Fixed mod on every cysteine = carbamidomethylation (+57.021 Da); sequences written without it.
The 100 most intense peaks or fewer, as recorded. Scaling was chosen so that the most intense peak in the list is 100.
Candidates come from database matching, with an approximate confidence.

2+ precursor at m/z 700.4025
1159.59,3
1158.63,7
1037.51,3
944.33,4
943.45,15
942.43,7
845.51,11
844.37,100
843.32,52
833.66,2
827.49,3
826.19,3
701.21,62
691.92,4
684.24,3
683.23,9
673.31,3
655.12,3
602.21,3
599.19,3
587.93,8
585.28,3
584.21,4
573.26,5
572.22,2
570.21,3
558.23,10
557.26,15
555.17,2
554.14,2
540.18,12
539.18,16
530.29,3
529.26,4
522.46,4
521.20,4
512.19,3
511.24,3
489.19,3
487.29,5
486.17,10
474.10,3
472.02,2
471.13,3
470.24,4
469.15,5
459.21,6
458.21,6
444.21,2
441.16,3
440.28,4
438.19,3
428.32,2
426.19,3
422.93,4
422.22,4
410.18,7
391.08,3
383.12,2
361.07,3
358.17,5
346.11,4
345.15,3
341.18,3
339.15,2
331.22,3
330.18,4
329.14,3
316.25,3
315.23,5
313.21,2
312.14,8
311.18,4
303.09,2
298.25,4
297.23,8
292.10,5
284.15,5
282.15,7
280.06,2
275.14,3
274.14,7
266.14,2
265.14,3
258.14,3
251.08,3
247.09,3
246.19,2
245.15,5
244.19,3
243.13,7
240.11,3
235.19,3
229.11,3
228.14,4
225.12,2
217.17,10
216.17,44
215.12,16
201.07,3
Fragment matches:
m/z 486.17: y4
m/z 599.19: y5 +L
m/z 843.32: y7 +PF
m/z 942.43: y8 +V
m/z 243.13: b2 +EI
m/z 330.18: b3 +S
m/z 458.21: b4 +K
m/z 557.26: b5 +V
m/z 469.15: y4-NH3
m/z 225.12: b2-H2O
m/z 312.14: b3-H2O
m/z 440.28: b4-H2O
m/z 539.18: b5-H2O
m/z 215.12: a2
m/z 529.26: a5
Best match: EISKVPFLPVDR - 99%
Molecular formula: C65H106N16O18 | Mass error: +2.4 ppm | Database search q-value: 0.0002 | Protein: 3-oxo-glucose-6-phosphate:glutamate aminotransferase (ntdA, O07566) | Species: Bacillus subtilis | Order taken from the database: E1-I2, P6-F7, P9-R12

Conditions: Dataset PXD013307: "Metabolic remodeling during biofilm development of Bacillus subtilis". The sample comes from Bacillus subtilis subsp. subtilis NCIB 3610 = ATCC 6051 = DSM 10. Digest: trypsin. The data were collected using HCD fragmentation. Fragments were measured at unit resolution, so match them within 0.5 m/z.